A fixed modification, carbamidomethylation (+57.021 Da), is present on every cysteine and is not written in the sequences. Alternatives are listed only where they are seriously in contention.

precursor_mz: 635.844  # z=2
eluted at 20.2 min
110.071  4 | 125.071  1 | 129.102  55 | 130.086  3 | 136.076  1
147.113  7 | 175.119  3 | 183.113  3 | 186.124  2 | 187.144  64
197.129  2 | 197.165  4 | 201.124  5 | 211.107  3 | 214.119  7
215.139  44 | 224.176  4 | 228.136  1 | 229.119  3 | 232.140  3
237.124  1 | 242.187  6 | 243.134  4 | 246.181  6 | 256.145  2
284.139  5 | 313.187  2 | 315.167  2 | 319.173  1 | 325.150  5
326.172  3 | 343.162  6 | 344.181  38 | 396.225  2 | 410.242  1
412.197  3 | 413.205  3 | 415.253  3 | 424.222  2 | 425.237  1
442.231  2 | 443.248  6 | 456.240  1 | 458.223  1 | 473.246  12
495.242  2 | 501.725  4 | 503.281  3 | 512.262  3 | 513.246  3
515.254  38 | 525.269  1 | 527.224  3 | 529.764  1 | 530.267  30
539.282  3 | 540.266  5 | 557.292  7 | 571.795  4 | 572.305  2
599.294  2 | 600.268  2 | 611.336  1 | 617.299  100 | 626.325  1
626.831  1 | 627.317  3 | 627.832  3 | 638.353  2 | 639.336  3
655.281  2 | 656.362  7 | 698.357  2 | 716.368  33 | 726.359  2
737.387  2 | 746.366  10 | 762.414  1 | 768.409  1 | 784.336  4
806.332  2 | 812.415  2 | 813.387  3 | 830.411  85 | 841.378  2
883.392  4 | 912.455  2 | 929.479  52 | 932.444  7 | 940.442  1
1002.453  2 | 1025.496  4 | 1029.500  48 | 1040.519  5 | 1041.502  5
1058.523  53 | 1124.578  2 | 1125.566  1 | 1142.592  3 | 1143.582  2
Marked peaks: 129.102 (y1-H2O), 130.086 (y1-NH3), 147.113 (y1), 224.176 (b2-H2O), 242.187 (b2), 246.181 (y2), 503.281 (y4), 515.254 (y8++), 571.795 (y9++), 626.831 (prec-H2O++), 746.366 (y6), 768.409 (b6), 932.444 (y7), 1025.496 (b8), 1029.500 (y8), 1124.578 (b9), 1125.566 (y9-NH3), 1142.592 (y9)
Peptide call: KLPWQDQEVK - 99%
PTMs: none; Formula: C58H91N15O17; Calculated mass: 1269.6717 Da; Matched intensity: 23%; Bond coverage: 7 of 9; Source protein: Regulator of nonsense transcripts 2 (UPF2, Q9HAU5); Protein positions: 797-806; Taxon: Homo sapiens; Observed mass: 1269.673 Da; Residues whose order the peaks leave open: Q5-D6, Q7-E8

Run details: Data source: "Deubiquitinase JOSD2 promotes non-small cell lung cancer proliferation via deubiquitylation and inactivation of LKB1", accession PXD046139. The sample comes from Homo sapiens. Sample details: material: cell lysate affinity pull-down. Digested with trypsin. For these measurements the instrument was Q Exactive Plus and fragmentation was done by HCD.